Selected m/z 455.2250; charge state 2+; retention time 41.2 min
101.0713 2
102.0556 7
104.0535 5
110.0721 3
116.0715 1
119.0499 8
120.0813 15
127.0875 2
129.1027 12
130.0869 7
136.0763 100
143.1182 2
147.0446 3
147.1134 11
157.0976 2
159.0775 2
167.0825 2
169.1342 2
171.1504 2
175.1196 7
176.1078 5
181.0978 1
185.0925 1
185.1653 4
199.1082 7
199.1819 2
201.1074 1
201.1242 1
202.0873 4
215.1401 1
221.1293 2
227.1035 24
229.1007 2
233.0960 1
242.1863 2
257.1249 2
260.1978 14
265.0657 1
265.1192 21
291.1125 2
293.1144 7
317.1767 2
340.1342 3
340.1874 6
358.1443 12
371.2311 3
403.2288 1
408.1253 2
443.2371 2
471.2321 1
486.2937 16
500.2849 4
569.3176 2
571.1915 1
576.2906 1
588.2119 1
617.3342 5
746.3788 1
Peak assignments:
102.0556 → imm(E)
104.0535 → imm(M)
129.1027 → y1-H2O
130.0869 → y1-NH3
136.0763 → imm(Y)
147.1134 → y1
199.1082 → int PE-CO
201.1074 → int MP-CO
227.1035 → int PE
229.1007 → int MP
242.1863 → y2-H2O
260.1978 → y2
265.1192 → a2
293.1144 → b2
340.1342 → int EMP-H2O
340.1874 → int PEI
358.1443 → int EMP
371.2311 → y3-H2O
471.2321 → int MPEI
486.2937 → y4
617.3342 → y5
746.3788 → y6
Match: YEMPEIK, probability 0.99
Modified residues: none | Formula: C41H64N8O13S | Calculated mass: 908.4314 Da | Error: +4.5 ppm | Share of listed intensity explained: 73% | Order taken from the database: P4-E5

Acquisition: Experimental condition: organism: Treponema sp. T19; material: cell pellet. Proteolytic enzyme: trypsin. The instrument used was Q Exactive.